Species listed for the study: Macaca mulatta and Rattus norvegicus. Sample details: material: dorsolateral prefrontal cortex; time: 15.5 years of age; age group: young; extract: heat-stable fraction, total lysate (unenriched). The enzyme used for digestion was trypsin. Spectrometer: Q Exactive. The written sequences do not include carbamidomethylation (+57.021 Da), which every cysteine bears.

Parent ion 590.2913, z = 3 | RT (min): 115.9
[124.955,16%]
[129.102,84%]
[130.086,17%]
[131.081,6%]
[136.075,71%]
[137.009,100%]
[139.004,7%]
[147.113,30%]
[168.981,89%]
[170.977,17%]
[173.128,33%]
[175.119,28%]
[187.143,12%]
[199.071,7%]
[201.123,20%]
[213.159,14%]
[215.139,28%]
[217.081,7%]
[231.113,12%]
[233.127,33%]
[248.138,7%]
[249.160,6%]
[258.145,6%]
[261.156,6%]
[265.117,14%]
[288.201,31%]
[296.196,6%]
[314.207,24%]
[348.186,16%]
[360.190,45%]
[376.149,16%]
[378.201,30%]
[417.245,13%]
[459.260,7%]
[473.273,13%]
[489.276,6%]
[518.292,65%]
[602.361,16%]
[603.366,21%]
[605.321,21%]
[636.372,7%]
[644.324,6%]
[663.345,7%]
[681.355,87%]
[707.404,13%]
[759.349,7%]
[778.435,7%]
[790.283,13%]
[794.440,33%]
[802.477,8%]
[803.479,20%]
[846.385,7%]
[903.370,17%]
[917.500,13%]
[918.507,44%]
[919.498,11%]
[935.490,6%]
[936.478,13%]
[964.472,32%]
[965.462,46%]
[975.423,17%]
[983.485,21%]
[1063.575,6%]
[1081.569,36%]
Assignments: 175.12 [y1 +R] | 288.20 [y2 +L] | 417.25 [y3 +E] | 518.29 [y4 +T] | 681.36 [y5 +Y] | 794.44 [y6 +L] | 644.32 [b6] | 759.35 [b7 +D] | 846.39 [b8 +S] | 975.42 [b9 +E] | 360.19 [int. LYT-H2O] | 378.20 [int. LYT] | 136.08 [immonium Y]
Matches:
1) GKEESLDSELYTELR (almost certain, 99%)
Mods: none; Calculated mass: 1767.8527 Da; Precursor error: -0.3 ppm; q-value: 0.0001; Order taken from the database: G1-L6